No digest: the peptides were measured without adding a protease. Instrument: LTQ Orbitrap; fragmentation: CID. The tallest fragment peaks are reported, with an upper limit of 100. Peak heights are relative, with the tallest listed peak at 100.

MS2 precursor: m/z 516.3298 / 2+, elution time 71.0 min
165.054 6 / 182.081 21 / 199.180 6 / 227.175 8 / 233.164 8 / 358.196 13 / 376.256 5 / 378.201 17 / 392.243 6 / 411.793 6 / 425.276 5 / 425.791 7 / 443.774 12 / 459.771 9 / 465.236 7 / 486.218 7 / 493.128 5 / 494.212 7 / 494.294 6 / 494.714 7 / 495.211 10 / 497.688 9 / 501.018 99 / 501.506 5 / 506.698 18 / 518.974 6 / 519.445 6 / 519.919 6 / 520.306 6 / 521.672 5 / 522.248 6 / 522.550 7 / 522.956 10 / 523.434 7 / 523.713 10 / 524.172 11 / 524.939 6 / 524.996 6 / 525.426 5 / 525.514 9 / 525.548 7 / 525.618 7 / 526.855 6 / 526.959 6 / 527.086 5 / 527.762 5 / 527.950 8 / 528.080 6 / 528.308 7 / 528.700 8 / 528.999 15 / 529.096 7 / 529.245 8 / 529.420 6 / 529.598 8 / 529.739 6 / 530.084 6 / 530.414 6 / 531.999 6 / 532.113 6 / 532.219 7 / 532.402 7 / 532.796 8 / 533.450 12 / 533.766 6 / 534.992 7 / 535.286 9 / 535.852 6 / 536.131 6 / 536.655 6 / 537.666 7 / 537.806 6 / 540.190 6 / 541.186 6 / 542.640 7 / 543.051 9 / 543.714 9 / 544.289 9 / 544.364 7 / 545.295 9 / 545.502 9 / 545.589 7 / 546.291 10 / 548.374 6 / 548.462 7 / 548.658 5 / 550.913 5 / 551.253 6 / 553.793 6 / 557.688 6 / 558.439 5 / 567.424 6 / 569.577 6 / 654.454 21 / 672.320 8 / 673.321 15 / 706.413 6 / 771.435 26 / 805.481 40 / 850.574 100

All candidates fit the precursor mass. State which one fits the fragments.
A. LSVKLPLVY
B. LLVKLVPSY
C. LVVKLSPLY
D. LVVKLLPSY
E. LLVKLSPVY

E
For the b and y ions, the match counts are 4 for A, 8 for B, 3 for C, 3 for D and 11 for E.

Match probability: 0.99
Peak identities: 182.081 is y1 | 199.180 is a2 | 227.175 is b2 | 376.256 is b7(2+) | 378.201 is y3 | 425.791 is b8(2+) | 465.236 is y4 | 567.424 is b5 | 654.454 is b6 | 706.413 is y6 | 805.481 is y7 | 850.574 is b8